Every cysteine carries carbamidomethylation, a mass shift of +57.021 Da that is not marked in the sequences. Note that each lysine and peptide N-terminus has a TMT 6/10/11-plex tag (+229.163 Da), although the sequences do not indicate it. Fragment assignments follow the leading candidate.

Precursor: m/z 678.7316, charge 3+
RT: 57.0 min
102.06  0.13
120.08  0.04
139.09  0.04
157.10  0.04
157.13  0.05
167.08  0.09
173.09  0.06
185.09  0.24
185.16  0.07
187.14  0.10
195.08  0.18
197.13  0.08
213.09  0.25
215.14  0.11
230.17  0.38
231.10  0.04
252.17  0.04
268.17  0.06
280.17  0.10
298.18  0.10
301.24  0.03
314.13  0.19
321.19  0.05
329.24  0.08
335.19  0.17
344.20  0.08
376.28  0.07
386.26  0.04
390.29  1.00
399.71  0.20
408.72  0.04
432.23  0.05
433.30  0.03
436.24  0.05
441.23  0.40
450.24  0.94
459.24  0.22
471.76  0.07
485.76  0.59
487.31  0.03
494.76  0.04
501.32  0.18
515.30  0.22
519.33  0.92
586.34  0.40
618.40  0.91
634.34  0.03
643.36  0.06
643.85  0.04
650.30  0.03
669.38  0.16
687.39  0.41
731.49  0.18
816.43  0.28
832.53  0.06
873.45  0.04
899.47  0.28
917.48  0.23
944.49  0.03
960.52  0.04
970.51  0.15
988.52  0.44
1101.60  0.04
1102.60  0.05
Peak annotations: {"519.33": "y2+", "618.40": "y3+", "988.52": "b8+", "687.39": "b5+", "586.34": "b4+", "230.17": "cleaved tag", "899.47": "b7-H2O+", "816.43": "b6+", "213.09": "int TE-H2O", "917.48": "b7+", "515.30": "b3+", "501.32": "y2-H2O+", "731.49": "y4+", "669.38": "b5-H2O+", "970.51": "b8-H2O+", "102.06": "E immonium", "215.14": "int LT", "187.14": "int LT-CO", "197.13": "int LT-H2O", "329.24": "b1+", "376.28": "y1+", "832.53": "y5+", "173.09": "int AT", "1102.60": "b9+ isotope", "386.26": "b2+", "1101.60": "b9+", "231.10": "int TE", "960.52": "a8+", "301.24": "a1+", "487.31": "a3+"}
Possible identities:
- VGEATETALTTLVE[+14.0157]K: 0.90
Mods: methylation on E14; Monoisotopic mass: 2033.1662 Da; Bond coverage: 14 of 14; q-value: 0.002; Protein's organism: Mus musculus; Precursor neutral mass: 2033.173 Da; Order taken from the database: none

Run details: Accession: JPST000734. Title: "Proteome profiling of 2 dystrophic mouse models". The specimen is from Mus musculus. Sample conditions: strain: C57BL/6 background; material: tibialis anterior muscle; health: mixed: healthy and Duchenne muscular dystrophy models; time: 16 weeks of age; multiplexed genotypes: wild type, mdx, mdx52 (3 mice each); fraction: IEF fraction 67. The digest was prepared with trypsin. Instrument = Q Exactive; fragmentation = HCD.